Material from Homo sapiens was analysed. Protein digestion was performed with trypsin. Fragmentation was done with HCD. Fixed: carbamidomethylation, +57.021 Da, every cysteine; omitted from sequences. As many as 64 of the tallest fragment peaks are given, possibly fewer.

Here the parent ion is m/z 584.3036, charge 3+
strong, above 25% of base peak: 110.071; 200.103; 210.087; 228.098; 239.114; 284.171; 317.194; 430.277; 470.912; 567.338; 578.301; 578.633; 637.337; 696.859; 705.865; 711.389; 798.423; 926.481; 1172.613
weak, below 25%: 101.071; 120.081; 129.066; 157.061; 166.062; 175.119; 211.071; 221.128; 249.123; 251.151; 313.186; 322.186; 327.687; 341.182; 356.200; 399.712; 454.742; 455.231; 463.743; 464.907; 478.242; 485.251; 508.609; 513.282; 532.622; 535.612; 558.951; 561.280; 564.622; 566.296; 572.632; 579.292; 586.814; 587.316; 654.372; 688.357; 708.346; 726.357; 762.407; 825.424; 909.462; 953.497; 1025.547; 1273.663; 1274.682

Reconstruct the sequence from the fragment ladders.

Precursor record: m/z 584.3036 | charge 3+ | neutral mass 1749.889 Da.

y series | from C-terminus | start H2O + H+ (19.018):
y1 175.119: +156.101 = R
y3 317.194: +142.075 = maybe A + A
y4 430.277: +113.083 = L/I
y5 567.338: +137.061 = H
y6 654.372: +87.034 = S
y7 711.389: +57.017 = G
y8 798.423: +87.034 = S
y9 926.481: +128.058 = Q
y10 1025.547: +99.066 = V
y11 1172.613: +147.066 = F
y12 1273.663: +101.050 = T
From: last y ion; to: whole peptide (MH+); difference: 477.23 = a gap (residues unknown)

b series from the N-terminal end, starting value H+ (1.007):
b1 157.061: +156.054 = N with the terminal +42.01
b2 228.098: +71.037 = A
b3 341.182: +113.084 = L/I
b4 478.242: +137.060 = H
b5 579.292: +101.050 = T
b6 726.357: +147.065 = F
b7 825.424: +99.067 = V

Putting the steps together: (+42.01)-NALHTFVQSGSHL<142.075>R. This is not a full sequence. Leu and Ile weigh the same, so both are written L.

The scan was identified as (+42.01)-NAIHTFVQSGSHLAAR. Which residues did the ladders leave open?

142.075: AA, 142.074 by calculation
The peptide's calculated mass is 1749.891 Da.

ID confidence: almost certain
Annotated peaks: imm. Q 101.07, imm. H 110.07, imm. F 120.08, a1 129.07, b1 157.06, y1 175.12, a2 200.10, b2-H2O 210.09, b2-NH3 211.07, internal TF-CO 221.13, b2 228.10, internal HT 239.11, internal TF 249.12, internal IH 251.15, y5(2+) 284.17, a3 313.19, y3 317.19, internal AIH 322.19, y6(2+) 327.69, b3 341.18, y7(2+) 356.20, y8(2+) 399.71, y4 430.28, y9-H2O(2+) 454.74, y9-NH3(2+) 455.23, y9(2+) 463.74, y13(3+) 470.91, b4 478.24, internal HTFV 485.25, y14(3+) 508.61, y10(2+) 513.28, b5-H2O 561.28, y5 567.34, precursor-H2O(3+) 578.30, precursor-NH3(3+) 578.63, b5 579.29, y11(2+) 586.81, y11(2+)+i 587.32, y12(2+) 637.34, y6 654.37, y13-H2O(2+) 696.86, y13(2+) 705.87, b6-H2O 708.35, y7 711.39, b6 726.36, y14(2+) 762.41, y8 798.42, b7 825.42, y9-NH3 909.46, y9 926.48, y10 1025.55, y11 1172.61, y12 1273.66